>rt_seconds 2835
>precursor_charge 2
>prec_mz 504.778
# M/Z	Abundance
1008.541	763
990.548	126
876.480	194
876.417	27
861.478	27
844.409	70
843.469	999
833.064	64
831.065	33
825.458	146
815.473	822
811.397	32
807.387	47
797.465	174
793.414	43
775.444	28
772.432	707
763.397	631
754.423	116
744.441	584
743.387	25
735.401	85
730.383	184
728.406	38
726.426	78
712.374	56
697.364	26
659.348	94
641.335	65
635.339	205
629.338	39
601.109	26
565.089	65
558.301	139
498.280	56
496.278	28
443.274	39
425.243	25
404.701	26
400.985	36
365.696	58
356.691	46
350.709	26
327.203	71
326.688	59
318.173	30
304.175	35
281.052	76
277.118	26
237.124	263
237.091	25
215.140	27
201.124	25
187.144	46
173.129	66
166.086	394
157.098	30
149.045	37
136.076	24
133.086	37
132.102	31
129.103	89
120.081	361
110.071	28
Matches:
1. SKRADTLAF - 99%
Mods: none
Formula: C44H73N13O14
Calculated monoisotopic mass: 1007.5400 Da
Intensity explained: 54%
Backbone bonds with an ion: 6 of 8
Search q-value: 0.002
Protein match: Protein Hook homolog 1 (HOOK1, Q9UJC3)
Location: 389-397
Precursor neutral mass: 1007.541 Da
Fragment ions: [(120.081, "Imm-F"), (166.086, "y1"), (237.124, "y2"), (443.274, "b4"), (558.301, "b5"), (641.335, "b6-H2O"), (659.348, "b6"), (744.441, "a7"), (754.423, "b7-H2O"), (772.432, "b7"), (793.414, "y7"), (815.473, "a8"), (825.458, "b8-H2O"), (843.469, "b8")]

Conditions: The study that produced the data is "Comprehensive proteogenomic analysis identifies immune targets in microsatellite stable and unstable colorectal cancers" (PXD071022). Sample origin: Homo sapiens. Sample details: material: primary tumor tissue (colon); clinical group: colorectal adenocarcinoma; extract: HLA class I peptides (W6/32 immunoprecipitation). Digestion protocol: none (no protease). For these measurements the instrument was Orbitrap Ascend.